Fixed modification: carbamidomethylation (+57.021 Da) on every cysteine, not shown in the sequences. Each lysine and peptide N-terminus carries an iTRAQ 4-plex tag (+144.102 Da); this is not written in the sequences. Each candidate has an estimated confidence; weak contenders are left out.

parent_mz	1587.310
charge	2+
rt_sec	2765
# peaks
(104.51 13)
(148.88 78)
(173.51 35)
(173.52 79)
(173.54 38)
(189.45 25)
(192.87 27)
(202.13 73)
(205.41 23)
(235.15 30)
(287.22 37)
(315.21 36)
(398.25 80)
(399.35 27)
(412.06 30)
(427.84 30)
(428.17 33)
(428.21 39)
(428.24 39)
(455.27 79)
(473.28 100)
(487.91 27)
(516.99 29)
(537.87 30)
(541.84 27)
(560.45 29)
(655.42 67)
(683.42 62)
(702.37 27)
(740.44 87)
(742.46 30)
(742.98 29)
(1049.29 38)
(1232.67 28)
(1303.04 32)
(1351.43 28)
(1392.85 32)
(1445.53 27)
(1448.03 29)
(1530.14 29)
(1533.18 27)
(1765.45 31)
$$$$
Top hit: GLTGPIGPP[+15.9949]GPAGAP[+15.9949]GDKGESGP[+15.9949]SGPAGPTGAR, probability 0.10; alternatively GLTGPIGPP[+15.9949]GPAGAP[+15.9949]GDKGESGPSGP[+15.9949]AGPTGAR, probability 0.10; alternatively GLTGPIGPP[+15.9949]GPAGAP[+15.9949]GDKGESGPSGPAGP[+15.9949]TGAR, probability 0.10
Same sequence; the site is what is uncertain.
Peak annotations, taking the likeliest candidate: 202.13 (b1) | 287.22 (a2) | 315.21 (b2) | 398.25 (b3-H2O) | 455.27 (b4-H2O) | 473.28 (b4) | 655.42 (a6) | 683.42 (b6) | 740.44 (b7) | 1232.67 (b13)

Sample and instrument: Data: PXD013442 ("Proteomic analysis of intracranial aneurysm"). The sample is from Homo sapiens. Recorded for this sample: material: brain vessel tissue; groups in itraq mix: control and three intracranial aneurysm subgroups (pooled). Proteins were digested with trypsin. MS/MS on LTQ Orbitrap, fragmentation by HCD.